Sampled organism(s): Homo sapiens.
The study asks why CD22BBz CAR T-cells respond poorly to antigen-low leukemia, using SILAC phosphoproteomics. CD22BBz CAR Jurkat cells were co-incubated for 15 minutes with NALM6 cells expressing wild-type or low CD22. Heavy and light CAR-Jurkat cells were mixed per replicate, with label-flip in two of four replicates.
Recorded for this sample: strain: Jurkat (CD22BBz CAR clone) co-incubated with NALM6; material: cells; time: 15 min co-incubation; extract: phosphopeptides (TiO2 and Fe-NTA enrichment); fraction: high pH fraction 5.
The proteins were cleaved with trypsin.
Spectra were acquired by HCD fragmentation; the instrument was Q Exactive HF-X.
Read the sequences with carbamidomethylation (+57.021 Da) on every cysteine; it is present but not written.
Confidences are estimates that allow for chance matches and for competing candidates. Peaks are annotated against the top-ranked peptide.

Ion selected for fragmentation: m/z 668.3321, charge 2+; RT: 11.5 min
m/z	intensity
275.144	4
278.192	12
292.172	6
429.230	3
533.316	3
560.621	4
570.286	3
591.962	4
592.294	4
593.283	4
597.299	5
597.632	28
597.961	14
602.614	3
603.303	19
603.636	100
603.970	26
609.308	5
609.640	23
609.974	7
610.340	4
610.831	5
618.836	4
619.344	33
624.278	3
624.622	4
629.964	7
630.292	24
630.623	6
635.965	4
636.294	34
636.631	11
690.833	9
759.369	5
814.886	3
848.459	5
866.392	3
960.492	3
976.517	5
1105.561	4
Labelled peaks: precursor-H3PO4²⁺ at 619.344, y4 at 636.294, y8 at 1105.561
Possible peptides:
- VMLQEVELY(ph)K(+4): 30%
- another sequence or form: 70%
Neutral mass: 1334.650 Da